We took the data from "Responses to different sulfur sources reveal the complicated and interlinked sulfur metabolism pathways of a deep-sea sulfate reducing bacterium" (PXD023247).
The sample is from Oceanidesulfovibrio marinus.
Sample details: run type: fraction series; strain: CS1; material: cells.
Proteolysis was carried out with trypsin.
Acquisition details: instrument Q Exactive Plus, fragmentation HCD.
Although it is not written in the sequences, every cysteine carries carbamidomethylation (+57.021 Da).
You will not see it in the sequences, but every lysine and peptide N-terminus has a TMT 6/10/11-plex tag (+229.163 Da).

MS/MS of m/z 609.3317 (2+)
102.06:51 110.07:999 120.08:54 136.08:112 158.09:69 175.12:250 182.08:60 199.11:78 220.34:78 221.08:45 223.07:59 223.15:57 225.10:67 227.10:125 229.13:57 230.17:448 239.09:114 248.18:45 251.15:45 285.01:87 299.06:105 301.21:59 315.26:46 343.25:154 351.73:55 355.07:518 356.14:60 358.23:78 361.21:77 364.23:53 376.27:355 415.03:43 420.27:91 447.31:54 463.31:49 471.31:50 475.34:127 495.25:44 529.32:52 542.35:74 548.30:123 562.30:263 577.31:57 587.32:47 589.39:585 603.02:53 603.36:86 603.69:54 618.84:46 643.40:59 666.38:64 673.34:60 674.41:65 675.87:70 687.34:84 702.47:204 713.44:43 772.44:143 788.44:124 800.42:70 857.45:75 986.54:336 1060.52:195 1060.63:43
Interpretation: MYYITAAR
Estimated confidence: 0.90
Competing matches: none close
PTMs: only the fixed ones; Elemental formula: C53[13C]4H89N12[15N]O14S; Calculated mass: 1216.6477 Da; Share of listed intensity explained: 16%; Bond coverage: 4 of 7; Residues whose order the peaks leave open: T5-A7
Assigned peaks:
175.12,y1
857.45,y7
361.21,b1
687.34,b3
800.42,b4
158.09,y1-NH3
229.13,y2-NH3
136.08,immonium Y
230.17,whole tag